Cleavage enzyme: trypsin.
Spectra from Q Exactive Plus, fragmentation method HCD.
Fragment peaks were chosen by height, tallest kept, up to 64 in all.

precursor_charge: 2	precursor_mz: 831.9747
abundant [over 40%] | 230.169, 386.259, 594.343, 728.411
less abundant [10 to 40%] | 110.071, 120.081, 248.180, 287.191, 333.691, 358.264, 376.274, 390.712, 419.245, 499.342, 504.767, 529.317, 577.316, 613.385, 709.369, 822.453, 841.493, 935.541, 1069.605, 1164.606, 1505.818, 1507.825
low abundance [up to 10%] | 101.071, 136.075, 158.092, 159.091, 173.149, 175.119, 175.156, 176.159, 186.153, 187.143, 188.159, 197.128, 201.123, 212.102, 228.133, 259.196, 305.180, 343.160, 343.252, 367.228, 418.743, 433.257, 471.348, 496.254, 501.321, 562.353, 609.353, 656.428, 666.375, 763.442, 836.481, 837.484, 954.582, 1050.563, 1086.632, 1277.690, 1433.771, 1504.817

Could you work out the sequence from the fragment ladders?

Precursor m/z 831.9747 at 2+ works out to 1661.935 Da neutral mass.

Start at 19.018 (water plus a proton) and follow the y series from the C-terminus:
y1 376.274: +357.256 = K(+229.16)
y(n) 594.343: +218.069 = a gap consistent with A + M(+15.99), or M + S
y(n) 709.369: +115.026 = D
y(n) 822.453: +113.084 = L/I
y(n) 935.541: +113.088 = L/I
y(n) 1050.563: +115.022 = D
y(n) 1164.606: +114.043 = N
y(n) 1277.690: +113.084 = L/I
From the last y ion to the whole peptide (MH+): 385.25 = a gap consistent with R, or G + V, after taking off the terminal +229.16

In the b series, reading runs from the N-terminus and begins at a proton (1.007):
b1 287.191: +286.184 = G with the terminal +229.16
b2 386.259: +99.068 = V
b3 499.342: +113.083 = L/I
b4 613.385: +114.043 = N
b5 728.411: +115.026 = D
b6 841.493: +113.082 = L/I
b7 954.582: +113.089 = L/I
b8 1069.605: +115.023 = D
Spacing between the final b ion and MH+ minus water: 575.33 = residues not identified by this step

That gives [TMT6plex]-GVLNDLLD{218.069}K[TMT6plex]; these steps do not settle the rest. L stands for leucine or isoleucine, which have the same mass.

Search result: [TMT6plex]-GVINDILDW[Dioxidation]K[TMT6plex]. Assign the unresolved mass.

218.069 Da is W[Dioxidation], whose residues add up to 218.069.
Peptide mass: 1661.939 Da (calculated).

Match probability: 90%
Peaks accounted for:
immonium W 159.091
int IN 228.133
whole tag 230.169
a1 259.196
b1 287.191
int IND 343.160
a2 358.264
y1 376.274
b2 386.259
a3 471.348
b3 499.342
y2-NH3 577.316
y2 594.343
b4 613.385
y3 709.369
b5 728.411
y4 822.453
b6 841.493
y5 935.541
b7 954.582
y6 1050.563
b8 1069.605
y7 1164.606
y8 1277.690